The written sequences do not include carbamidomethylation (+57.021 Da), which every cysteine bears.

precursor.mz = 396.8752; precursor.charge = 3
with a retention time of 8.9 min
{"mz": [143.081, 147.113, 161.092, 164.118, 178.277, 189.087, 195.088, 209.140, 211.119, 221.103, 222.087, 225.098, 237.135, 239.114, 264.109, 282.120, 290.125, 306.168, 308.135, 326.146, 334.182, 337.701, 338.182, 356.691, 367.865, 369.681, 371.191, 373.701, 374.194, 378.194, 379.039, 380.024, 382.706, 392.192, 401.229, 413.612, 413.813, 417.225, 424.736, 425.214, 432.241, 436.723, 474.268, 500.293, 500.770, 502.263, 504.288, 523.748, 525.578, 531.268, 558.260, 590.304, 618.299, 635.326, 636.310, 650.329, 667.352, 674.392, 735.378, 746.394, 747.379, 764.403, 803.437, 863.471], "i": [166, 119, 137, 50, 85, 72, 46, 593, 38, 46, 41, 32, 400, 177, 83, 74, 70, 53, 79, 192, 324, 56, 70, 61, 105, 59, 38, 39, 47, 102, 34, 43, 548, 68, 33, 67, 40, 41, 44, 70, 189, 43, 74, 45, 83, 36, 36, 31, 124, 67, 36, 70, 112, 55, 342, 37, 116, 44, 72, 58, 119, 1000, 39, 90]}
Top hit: STHVPYRNSK
Assignment confidence: 99%
Other contenders: none
Mods: none
Monoisotopic mass: 1187.6047 Da
Error: -0.8 ppm
Peak annotations: y1 = 147.11, y4 = 504.29, y5 = 667.35, y5 2+ = 334.18, y6 = 764.40, y6 2+ = 382.71, y7 = 863.47, y7 2+ = 432.24, y8 2+ = 500.77, y9 3+ = 367.87, b2 = 189.09, b3 = 326.15, b4 = 425.21, y5-NH3 = 650.33, y6-H2O = 746.39, y6-NH3 = 747.38, y6-H2O 2+ = 373.70, y6-NH3 2+ = 374.19, b3-H2O = 308.14, a2 = 161.09, internal HV-CO = 209.14, internal TH-CO = 211.12, internal TH-H2O = 221.10, internal HV = 237.14, internal TH = 239.11, internal THV = 338.18, internal PYR = 417.23, internal PYRN = 531.27, internal PYRNS = 618.30

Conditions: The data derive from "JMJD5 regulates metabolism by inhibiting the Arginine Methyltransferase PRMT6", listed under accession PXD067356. Species listed for the study: Homo sapiens and Mus musculus. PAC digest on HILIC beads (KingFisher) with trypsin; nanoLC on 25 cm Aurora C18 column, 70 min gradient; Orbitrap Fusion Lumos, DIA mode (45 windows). Conditions of this sample: genotype: JMJD5 catalytically dead mutant. Proteolysis was carried out with trypsin. These are HCD spectra acquired on Orbitrap Fusion Lumos.